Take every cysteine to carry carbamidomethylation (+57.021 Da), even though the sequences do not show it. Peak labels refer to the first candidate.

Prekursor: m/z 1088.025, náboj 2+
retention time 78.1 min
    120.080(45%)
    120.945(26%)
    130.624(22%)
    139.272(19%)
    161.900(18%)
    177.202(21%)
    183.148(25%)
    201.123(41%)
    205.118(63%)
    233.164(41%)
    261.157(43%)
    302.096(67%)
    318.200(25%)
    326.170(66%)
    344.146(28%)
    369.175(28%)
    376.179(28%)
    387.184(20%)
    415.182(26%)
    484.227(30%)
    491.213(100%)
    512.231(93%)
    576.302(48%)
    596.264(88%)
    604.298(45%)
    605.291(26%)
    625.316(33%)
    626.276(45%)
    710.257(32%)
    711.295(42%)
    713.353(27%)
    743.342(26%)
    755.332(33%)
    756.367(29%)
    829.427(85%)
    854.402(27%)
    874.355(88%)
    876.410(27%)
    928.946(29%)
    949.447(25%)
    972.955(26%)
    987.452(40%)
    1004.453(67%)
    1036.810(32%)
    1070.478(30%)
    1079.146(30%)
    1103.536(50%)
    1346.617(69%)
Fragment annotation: 120.080 -> imm(F); 205.118 -> y2; 233.164 -> a2; 261.157 -> b2; 302.096 -> int DGE; 318.200 -> y3; 326.170 -> int PID; 344.146 -> int IDD; 376.179 -> b3; 387.184 -> int DISA; 415.182 -> int IDGE; 491.213 -> b4; 512.231 -> int PIDGE; 576.302 -> a5; 604.298 -> b5; 625.316 -> int PIDGEI; 829.427 -> y8; 876.410 -> b8; 987.452 -> b9-NH3; 1004.453 -> b9; 1103.536 -> b10; 1346.617 -> b12
Suggested sequence: FIDDISANQVENPIDGEISV
How sure: almost certain, 99%
Modifications: none
Elemental formula: C94H147N23O36
Calculated mass: 2174.0379 Da
Backbone bonds with an ion: 10 of 19
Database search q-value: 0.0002
Protein match: DNA, SC010 (AO090010000182, Q2TXE1)
Protein's organism: Aspergillus oryzae
Residues the ladder does not order: F1-I2, S6-N8, E11-N12, P13-E17, S19-V20

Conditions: Species in the dataset: Lathyrus oleraceus and Aspergillus oryzae RIB40. Conditions of this sample: material: aqueous extract of colonized pea; time: 7 days; medium: whole yellow pea (solid-state fermentation). The proteins had been digested by trypsin. Recorded on Orbitrap Exploris 480.